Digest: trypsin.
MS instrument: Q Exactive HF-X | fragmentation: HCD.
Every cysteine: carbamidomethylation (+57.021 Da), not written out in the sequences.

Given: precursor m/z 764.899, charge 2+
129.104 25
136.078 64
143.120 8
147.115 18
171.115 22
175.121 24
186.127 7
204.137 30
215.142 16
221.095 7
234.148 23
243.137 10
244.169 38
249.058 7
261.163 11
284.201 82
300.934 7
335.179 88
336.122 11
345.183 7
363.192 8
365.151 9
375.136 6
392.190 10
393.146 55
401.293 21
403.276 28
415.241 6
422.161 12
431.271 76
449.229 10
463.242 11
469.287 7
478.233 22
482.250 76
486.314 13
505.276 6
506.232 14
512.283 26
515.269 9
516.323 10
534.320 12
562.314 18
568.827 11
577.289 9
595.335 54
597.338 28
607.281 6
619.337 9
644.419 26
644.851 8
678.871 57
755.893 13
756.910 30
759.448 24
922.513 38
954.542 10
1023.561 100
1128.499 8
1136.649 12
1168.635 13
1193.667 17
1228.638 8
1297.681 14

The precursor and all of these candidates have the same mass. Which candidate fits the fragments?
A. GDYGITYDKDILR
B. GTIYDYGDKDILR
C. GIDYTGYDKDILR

A, sequence GDYGITYDKDILR. Count of matched b and y ions: 18 for A, 6 for B and 9 for C.

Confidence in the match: near certain, 99%
Peak identities:
Y immonium: 136.078
y1: 175.121
b3: 336.122
a4: 365.151
b4-H2O: 375.136
b4: 393.146
y3: 401.293
a5: 478.233
b5: 506.232
y8^2: 512.283
y4: 516.323
y9^2: 568.827
y10^2: 597.338
b6: 607.281
y5: 644.419
y11^2: 678.871
precursor-H2O^2: 755.893
y6: 759.448
y7: 922.513
y8: 1023.561
b10: 1128.499
y9: 1136.649
y10: 1193.667